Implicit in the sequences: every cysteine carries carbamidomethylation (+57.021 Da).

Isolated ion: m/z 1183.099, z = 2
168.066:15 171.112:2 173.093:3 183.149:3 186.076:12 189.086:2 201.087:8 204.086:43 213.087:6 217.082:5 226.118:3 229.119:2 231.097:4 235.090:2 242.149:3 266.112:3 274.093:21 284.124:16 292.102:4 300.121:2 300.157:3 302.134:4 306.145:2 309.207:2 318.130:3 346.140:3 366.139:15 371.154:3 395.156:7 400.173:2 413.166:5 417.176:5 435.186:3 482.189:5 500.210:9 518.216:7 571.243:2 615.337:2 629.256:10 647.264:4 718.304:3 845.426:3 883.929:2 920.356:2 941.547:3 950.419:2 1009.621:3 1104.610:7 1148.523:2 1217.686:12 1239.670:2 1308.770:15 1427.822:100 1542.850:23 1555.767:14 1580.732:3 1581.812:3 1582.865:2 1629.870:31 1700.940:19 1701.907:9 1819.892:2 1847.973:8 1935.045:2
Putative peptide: EATESFASDPILYRPVAVALDT [99%]
Chemical formula: C106H165N25O36; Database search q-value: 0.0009; Protein: Pyruvate kinase PKM (Pkm, P52480); Residues: 93-114; Organism: Mus musculus; Measured neutral mass: 2364.183 Da; Peptide ends: one end was not made by the enzyme; Order not shown by the fragments: E1-A2, P10-I11, P15-L20, D21-T22
Peak assignments:
235.09 y2 +DT
941.55 y9
1104.61 y10 +Y
1217.69 y11 +L
1427.82 y13 +PI
1542.85 y14 +D
1629.87 y15 +S
1700.94 y16 +A
1847.97 y17 +F
1935.05 y18 +S
201.09 b2 +EA
302.13 b3 +T
518.22 b5 +ES
1148.52 b11
1580.73 b14 +LYR
217.08 y2-H2O
284.12 b3-H2O
413.17 b4-H2O
647.26 b6-H2O
718.30 b7-H2O
920.36 b9-H2O
173.09 a2
171.11 VA internal
213.09 DP internal
229.12 LD internal
231.10 TE internal
242.15 AVA internal
300.16 ALD internal
306.15 SFA internal
318.13 TES internal
371.15 ASDP internal
435.19 ESFA internal

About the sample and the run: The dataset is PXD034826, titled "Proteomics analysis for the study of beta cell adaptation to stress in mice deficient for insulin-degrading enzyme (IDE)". The material is from Mus musculus. Experimental condition: strain: NOD; material: pancreatic islets. The protease used was trypsin. Instrument of acquisition: timsTOF. Multiply charged fragments may be listed at their singly charged m/z, since the data were charge-deconvoluted.